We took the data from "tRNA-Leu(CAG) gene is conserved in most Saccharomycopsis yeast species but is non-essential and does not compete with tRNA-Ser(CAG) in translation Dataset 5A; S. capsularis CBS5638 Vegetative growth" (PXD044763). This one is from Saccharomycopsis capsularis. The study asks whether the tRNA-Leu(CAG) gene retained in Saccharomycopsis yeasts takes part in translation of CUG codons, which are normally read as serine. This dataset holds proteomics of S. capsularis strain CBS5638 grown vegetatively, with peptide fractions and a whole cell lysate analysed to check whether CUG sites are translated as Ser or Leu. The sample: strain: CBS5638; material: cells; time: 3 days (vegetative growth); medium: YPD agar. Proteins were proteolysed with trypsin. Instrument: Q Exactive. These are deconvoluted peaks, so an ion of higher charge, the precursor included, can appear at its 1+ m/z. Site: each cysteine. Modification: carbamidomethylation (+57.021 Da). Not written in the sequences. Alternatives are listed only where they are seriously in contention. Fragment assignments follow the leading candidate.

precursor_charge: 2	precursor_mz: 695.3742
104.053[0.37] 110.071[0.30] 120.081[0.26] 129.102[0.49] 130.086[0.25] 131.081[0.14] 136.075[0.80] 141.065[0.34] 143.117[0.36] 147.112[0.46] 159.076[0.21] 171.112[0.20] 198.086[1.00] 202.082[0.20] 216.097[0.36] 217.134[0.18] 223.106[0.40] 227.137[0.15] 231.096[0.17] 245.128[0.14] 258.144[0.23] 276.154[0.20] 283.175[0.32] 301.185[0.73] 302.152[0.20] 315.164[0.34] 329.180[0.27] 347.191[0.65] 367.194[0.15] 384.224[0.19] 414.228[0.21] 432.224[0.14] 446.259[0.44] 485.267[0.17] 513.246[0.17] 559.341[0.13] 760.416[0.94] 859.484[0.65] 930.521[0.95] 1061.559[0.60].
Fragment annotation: 147.112 is y1 +K, 276.154 is y2 +E, 347.191 is y3 +A, 446.259 is y4 +V, 559.341 is y5 +I, 760.416 is y7 +SN, 859.484 is y8 +V, 930.521 is y9 +A, 1061.559 is y10 +M, 159.076 is b2 +GT, 216.097 is b3 +G, 329.180 is b4 +L, 129.102 is y1-H2O, 130.086 is y1-NH3, 258.144 is y2-H2O, 141.065 is b2-H2O, 198.086 is b3-H2O, 513.246 is b6-H2O, 131.081 is a2, 301.185 is a4, 143.117 is int. GL-CO, 171.112 is int. GL, 202.082 is int. SN, 302.152 is int. GLM, 315.164 is int. SNI, 104.053 is imm M
Leading candidate: GTGLMAVSNIVAEK (high, 99%)
Formula: C59H104N16O20S; Calculated mass: 1388.7334 Da; Error: +0.4 ppm; Bonds covered: 11 of 13; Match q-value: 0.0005; Source protein: Fatty acid synthase subunit alpha (DASC09_027220, A0AAV5QKT0); Position in protein: 1009-1022; Residues whose order the peaks leave open: G1-T2, S8-N9